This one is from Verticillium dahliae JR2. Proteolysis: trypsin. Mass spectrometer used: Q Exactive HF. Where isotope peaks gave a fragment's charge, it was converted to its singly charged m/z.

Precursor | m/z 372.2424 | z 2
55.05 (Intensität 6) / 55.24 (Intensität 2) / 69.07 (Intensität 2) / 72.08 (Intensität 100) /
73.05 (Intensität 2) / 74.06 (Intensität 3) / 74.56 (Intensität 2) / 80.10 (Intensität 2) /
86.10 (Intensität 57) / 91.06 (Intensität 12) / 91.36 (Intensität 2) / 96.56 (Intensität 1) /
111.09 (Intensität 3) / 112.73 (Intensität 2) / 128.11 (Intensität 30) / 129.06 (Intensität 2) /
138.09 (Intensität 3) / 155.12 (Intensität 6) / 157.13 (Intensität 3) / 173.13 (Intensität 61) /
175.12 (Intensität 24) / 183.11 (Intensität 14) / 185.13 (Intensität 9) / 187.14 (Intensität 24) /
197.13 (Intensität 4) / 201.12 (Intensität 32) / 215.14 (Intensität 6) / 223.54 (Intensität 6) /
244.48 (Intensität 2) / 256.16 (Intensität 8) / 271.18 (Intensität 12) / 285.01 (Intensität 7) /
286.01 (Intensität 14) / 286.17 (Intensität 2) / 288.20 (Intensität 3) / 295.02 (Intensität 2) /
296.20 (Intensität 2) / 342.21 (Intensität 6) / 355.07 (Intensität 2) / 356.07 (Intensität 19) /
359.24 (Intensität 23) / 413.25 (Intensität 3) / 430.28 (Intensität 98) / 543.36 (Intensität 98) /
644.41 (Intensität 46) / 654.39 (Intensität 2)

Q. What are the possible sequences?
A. {"VTIAALR": 0.99}

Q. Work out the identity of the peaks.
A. {"72.08": "imm. V", "543.36": "y5", "430.28": "y4", "173.13": "a2", "86.10": "imm. L/I", "644.41": "y6", "201.12": "b2", "175.12": "y1", "187.14": "internal TI-CO", "359.24": "y3", "183.11": "b2-H2O", "271.18": "y2-NH3", "185.13": "internal IA", "256.16": "internal IAA", "215.14": "internal TI", "342.21": "y3-NH3", "197.13": "internal TI-H2O", "413.25": "y4-NH3", "288.20": "y2", "157.13": "internal IA-CO", "74.06": "imm. T", "286.17": "internal TIA", "296.20": "b3-H2O"}

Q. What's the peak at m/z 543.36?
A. That's y5 at m/z 543.36, in other words the last 5 residues (IAALR), charge 1+.

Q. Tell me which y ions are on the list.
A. y1, y2, y3, y4, y5 and y6.

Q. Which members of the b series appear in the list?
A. b2.